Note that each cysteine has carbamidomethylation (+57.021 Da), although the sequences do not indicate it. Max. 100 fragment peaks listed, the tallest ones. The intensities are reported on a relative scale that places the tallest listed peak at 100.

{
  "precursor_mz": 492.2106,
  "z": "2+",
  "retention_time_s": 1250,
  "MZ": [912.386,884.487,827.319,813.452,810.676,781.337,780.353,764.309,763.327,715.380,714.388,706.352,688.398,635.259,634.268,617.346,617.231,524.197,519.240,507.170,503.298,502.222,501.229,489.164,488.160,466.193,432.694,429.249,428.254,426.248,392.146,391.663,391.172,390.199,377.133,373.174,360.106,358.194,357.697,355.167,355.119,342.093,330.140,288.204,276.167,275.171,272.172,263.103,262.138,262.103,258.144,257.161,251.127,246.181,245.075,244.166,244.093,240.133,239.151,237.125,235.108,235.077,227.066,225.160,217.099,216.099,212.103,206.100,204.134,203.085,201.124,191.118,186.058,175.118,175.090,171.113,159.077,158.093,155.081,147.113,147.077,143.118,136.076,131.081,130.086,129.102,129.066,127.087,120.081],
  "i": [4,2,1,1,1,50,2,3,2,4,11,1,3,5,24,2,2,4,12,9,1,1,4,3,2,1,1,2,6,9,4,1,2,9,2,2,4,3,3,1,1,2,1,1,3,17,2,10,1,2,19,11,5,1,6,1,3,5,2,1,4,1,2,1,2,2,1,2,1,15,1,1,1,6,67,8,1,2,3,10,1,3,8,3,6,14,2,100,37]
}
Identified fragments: 147.113 -> y1; 275.171 -> y2; 390.199 -> y3; 519.240 -> y4; 634.268 -> y5; 781.337 -> y6; 391.172 -> y6(2+); 203.085 -> b2; 129.102 -> y1-H2O; 130.086 -> y1-NH3; 257.161 -> y2-H2O; 258.144 -> y2-NH3; 373.174 -> y3-NH3; 501.229 -> y4-H2O; 763.327 -> y6-H2O; 764.309 -> y6-NH3; 175.090 -> a2; 216.099 -> internal DQ-CO; 227.066 -> internal DE-H2O; 235.108 -> internal FD-CO; 244.093 -> internal DQ; 245.075 -> internal DE; 263.103 -> internal FD; 342.093 -> internal DED-H2O; 360.106 -> internal DED; 392.146 -> internal FDE; 488.160 -> internal DEDQ; 507.170 -> internal FDED; 120.081 -> imm F
Putative IDs:
* AMFDEDQK (99%)
Modifications: none; Molecular formula: C41H62N10O16S; Neutral mass: 982.407 Da; Specificity: one end was not made by the enzyme; Order not fixed by the main ion series: A1-M2

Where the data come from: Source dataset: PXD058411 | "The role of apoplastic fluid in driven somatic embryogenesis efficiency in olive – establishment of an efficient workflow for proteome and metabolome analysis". organism=Olea europaea subsp. europaea. Protease for the digest: trypsin. Instrument used: Orbitrap Exploris 240.